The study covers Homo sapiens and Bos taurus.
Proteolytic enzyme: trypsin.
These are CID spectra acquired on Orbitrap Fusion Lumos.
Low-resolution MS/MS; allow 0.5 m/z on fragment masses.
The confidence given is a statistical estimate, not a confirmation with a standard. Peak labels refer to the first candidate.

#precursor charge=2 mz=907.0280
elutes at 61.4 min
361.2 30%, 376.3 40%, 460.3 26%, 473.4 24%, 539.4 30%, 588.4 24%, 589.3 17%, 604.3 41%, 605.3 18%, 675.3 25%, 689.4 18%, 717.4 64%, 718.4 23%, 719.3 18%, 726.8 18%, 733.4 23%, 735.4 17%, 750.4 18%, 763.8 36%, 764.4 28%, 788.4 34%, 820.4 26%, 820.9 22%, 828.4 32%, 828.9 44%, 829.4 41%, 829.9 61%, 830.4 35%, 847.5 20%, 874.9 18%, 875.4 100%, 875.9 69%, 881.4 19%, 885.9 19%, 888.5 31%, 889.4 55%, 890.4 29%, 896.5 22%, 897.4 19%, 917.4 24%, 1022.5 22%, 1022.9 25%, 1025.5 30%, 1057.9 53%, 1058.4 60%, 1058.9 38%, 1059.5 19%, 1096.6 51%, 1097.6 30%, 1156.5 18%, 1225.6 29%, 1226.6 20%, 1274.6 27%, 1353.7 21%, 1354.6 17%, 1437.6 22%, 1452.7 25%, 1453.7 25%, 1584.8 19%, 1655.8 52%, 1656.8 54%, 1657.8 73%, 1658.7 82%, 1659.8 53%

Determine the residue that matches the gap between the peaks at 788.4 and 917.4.
The two peaks differ by 129.0; this matches glutamate (E), residue mass 129.0.

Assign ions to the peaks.
376.3: y1 +K[TMT6plex] | 539.4: y2 +Y | 896.5: y3 +K[TMT6plex] | 1025.5: y4 +E | 1096.6: y5 +A | 1225.6: y6 +E | 1353.7: y7 +Q | 1452.7: y8 +V | 361.2: b1 +[TMT6plex]-M | 460.3: b2 +V | 588.4: b3 +Q | 717.4: b4 +E | 788.4: b5 +A | 917.4: b6 +E | 1274.6: b7 +K[TMT6plex] | 689.4: a4 | 718.4: b4+i | 1097.6: y5+i | 1226.6: y6+i | 1354.6: y7+i | 1453.7: y8+i

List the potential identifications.
  [TMT6plex]-MVQEAEK[TMT6plex]YK[TMT6plex] 0.99

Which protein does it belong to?
Heat shock cognate 71 kDa protein (HSPA8, P11142, Homo sapiens), residues 518 to 526 (not unique: other genes encoding it, 5).

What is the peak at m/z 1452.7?
m/z 1452.7 = y8; the last 8 residues (VQEAEKYK), charge 1+.

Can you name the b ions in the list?
b1, b2, b3, b4, b5, b6 and b7.